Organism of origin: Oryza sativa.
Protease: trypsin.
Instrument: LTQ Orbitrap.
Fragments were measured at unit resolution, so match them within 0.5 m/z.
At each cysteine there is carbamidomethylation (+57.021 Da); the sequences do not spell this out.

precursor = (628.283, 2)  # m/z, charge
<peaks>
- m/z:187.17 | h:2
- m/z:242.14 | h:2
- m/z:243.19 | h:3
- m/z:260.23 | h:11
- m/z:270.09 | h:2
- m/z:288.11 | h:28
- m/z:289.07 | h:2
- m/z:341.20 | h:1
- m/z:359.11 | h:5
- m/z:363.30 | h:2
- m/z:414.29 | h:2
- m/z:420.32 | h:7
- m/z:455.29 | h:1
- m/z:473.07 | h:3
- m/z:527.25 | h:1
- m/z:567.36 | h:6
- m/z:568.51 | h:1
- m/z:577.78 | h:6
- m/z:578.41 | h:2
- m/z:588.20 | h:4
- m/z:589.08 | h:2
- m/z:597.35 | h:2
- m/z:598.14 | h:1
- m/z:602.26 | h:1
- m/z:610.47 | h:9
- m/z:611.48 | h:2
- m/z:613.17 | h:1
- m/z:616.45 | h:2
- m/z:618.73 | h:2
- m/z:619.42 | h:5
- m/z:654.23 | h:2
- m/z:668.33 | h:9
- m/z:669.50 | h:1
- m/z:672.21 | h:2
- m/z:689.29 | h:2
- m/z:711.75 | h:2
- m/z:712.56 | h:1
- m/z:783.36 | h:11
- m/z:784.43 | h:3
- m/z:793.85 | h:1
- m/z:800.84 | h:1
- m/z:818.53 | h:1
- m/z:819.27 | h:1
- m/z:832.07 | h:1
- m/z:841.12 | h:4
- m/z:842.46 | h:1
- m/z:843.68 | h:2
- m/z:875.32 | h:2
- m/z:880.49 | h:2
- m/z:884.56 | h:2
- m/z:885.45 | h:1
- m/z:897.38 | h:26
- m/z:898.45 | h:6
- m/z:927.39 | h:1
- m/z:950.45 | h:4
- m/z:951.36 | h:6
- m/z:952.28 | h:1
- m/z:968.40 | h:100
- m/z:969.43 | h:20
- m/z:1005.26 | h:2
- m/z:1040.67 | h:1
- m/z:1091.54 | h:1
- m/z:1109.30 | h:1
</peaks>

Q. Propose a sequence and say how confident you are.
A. TWANDTFGSEK (confidence 0.99)

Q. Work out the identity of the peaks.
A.
- 363.30: y3
- 420.32: y4
- 567.36: y5
- 668.33: y6
- 783.36: y7
- 897.38: y8
- 968.40: y9
- 577.78: y10^2
- 288.11: b2
- 359.11: b3
- 473.07: b4
- 588.20: b5
- 950.45: y9-H2O
- 951.36: y9-NH3
- 672.21: b6-NH3
- 875.32: b8-H2O
- 260.23: a2
- 619.42: precursor-H2O^2
- 568.51: y5 13C
- 589.08: b5 13C
- 669.50: y6 13C
- 784.43: y7 13C
- 898.45: y8 13C
- 952.28: y9-NH3 13C
- 969.43: y9 13C

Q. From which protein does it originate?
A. Acetyl-CoA carboxylase 2 (ACC2, B9FK36), residues 156 to 166.